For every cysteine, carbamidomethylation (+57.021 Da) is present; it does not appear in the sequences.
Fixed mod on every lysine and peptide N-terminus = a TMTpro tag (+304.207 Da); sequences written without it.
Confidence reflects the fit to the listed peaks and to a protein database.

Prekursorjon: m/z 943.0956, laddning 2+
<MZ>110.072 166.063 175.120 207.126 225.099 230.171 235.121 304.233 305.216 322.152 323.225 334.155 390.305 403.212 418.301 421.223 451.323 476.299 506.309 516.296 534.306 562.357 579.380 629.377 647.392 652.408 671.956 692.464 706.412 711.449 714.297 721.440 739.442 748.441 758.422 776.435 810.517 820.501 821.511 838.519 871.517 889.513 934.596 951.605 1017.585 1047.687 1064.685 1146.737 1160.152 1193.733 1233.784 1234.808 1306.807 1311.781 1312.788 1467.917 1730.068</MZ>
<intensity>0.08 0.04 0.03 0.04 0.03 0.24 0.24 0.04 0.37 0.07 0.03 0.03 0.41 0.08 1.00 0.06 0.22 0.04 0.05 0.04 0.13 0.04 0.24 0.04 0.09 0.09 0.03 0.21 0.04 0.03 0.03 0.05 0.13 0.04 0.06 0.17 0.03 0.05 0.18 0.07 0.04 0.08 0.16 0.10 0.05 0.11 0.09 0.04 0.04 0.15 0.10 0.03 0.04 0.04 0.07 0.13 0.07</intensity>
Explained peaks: y1 451.32, y2 579.38, y3 692.46, y4 821.51, y5 934.60, y6 1047.69, y7 1146.74, y8 1233.78, y10 1467.92, b1 418.30, b3 652.41, b4 739.44, b5 838.52, b6 951.61, b6++ 476.30, b7 1064.69, b8 1193.73, b9 1306.81, y2-NH3 562.36, b4-H2O 721.44, b5-H2O 820.50, a1 390.31, a4 711.45, a5 810.52, internal PH-CO 207.13, internal HS 225.10, internal PH 235.12, internal PHS 322.15, internal PHSV 421.22, internal PHSVL 534.31, internal PHSVLL 647.39, imm H 110.07, intact tag 305.22
Ranking:
- LPHSVLLEIQK 99%
Mods: only the fixed ones
Formula: C75[13C]14H151N17[15N]4O22
Monoisotopic mass: 1884.1694 Da
Intensity explained: 77%
Neutral mass: 1884.177 Da

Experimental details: This one is from Mus musculus. Sample conditions: material: medial prefrontal cortex. The sample was digested using trypsin. Measurements were performed with Orbitrap Fusion Lumos as the instrument.